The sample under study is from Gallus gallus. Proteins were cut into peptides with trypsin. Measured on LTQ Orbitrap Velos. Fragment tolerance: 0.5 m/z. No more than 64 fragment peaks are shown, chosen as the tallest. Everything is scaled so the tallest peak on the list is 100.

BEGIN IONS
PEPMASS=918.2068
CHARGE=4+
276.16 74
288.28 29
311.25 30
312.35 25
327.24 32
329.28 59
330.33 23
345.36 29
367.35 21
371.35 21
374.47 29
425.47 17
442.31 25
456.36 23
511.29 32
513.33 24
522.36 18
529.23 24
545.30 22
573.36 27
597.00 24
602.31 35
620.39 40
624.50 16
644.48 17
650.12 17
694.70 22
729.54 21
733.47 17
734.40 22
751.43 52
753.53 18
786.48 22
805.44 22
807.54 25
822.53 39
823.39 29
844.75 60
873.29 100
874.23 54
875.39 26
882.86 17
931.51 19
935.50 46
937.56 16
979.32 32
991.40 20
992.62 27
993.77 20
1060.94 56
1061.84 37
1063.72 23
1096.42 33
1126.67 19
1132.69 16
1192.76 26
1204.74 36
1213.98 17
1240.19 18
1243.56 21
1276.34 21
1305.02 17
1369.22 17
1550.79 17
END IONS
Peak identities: 873.29 [y15^2] | 276.16 [b2] | 844.75 [y14^2] | 1060.94 [y18^2] | 751.43 [b7] | 935.50 [b9] | 620.39 [b6] | 822.53 [b8] | 602.31 [b6-H2O] | 1096.42 [y19^2] | 511.29 [y4] | 979.32 [y17^2] | 374.47 [y3] | 345.36 [b3-H2O] | 1192.76 [b11] | 1063.72 [b10] | 805.44 [b8-NH3] | 734.40 [b7-NH3] | 650.12 [y11^2] | 733.47 [b7-H2O] | 1550.79 [b15] | 624.50 [y5] | 1132.69 [y31^3]
Matches:
1. FQSSAVMALQEASEAYLVGLFEDTNLC(+57.02)AIHAKR 99%
Modified residues: carbamidomethylation on C27 | Chemical formula: C161H253N43O51S2 | Backbone bonds with an ion: 16 of 32 | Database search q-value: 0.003 | Species: Gallus gallus | Precursor neutral mass: 3668.798 Da